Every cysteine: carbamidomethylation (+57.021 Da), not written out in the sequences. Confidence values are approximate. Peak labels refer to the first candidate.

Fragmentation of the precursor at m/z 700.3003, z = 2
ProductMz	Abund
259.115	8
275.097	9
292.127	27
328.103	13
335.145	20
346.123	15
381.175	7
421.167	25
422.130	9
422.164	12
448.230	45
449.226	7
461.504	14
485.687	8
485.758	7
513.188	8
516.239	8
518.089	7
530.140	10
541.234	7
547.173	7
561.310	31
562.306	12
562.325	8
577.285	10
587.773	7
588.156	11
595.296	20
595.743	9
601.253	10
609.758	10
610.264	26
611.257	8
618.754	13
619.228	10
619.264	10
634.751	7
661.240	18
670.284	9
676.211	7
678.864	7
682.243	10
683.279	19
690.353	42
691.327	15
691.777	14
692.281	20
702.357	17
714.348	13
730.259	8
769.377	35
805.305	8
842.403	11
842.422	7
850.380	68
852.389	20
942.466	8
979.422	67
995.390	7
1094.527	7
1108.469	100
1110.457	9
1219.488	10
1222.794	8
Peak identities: y2 = 335.145, y3 = 448.230, y4 = 561.310, y5 = 690.353, y6 = 850.380, y7 = 979.422, y8 = 1108.469, b2 = 292.127, b3 = 421.167, y9-17 = 1219.488, y9-18(2+) = 609.758, b2-17 = 275.097, prec-17(2+) = 691.777, int. QEEC = 547.173, prec-17(2+) M+1 = 692.281
Possible identities:
1. YQEECEILCR (prob. 99%)
Elemental formula: C57H90N16O21S2
Mass error: -3.4 ppm
Matched intensity: 48%
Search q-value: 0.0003
Order not fixed by the main ion series: Y1-Q2, C9-R10
Further peaks fit a co-eluting peptide: ETDVLQHLSDSR (2+), giving b3 = 346.123, y5 = 577.285, y6 = 714.348, y7 = 842.403

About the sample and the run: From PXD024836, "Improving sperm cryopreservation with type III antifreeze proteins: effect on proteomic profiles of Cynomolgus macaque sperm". The enzyme used for digestion was trypsin. Spectra were acquired on timsTOF Pro.